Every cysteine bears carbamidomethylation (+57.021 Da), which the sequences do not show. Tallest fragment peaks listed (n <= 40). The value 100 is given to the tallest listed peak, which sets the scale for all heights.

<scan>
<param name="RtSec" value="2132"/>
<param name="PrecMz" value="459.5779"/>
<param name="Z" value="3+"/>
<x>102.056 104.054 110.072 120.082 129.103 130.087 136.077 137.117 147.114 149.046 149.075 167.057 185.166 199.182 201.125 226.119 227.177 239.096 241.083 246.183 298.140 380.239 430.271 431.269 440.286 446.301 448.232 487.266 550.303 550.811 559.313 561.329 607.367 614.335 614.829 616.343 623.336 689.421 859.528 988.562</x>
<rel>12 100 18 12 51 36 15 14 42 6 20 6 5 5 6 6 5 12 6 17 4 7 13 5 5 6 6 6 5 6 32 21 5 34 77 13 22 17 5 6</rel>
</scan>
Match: MQEEGLKDSLVK - 99%
Molecular formula: C58H101N15O21S | Theoretical neutral mass: 1375.7017 Da | Precursor error: +7.4 ppm | Bonds covered: 9 of 11 | Source protein: Ras-related protein Rab-44 (RAB44, Q7Z6P3) | Position in protein: 996-1007 | Taxon: Homo sapiens | Order taken from the database: G5-L6, S9-L10
Ion assignments: [(102.056, "Imm-E"), (104.054, "Imm-M"), (129.103, "y1-H2O"), (130.087, "y1-NH3"), (147.114, "y1"), (201.125, "SL internal"), (246.183, "y2"), (430.271, "y8(2+)"), (446.301, "y4"), (550.303, "y10-H2O(2+)"), (559.313, "y10(2+)"), (561.329, "y5"), (614.335, "y11-H2O(2+)"), (614.829, "y11-NH3(2+)"), (623.336, "y11(2+)"), (689.421, "y6"), (859.528, "y8"), (988.562, "y9")]

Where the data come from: The sample material stems from Homo sapiens. Digestion was done with trypsin. Precursors were fragmented using HCD.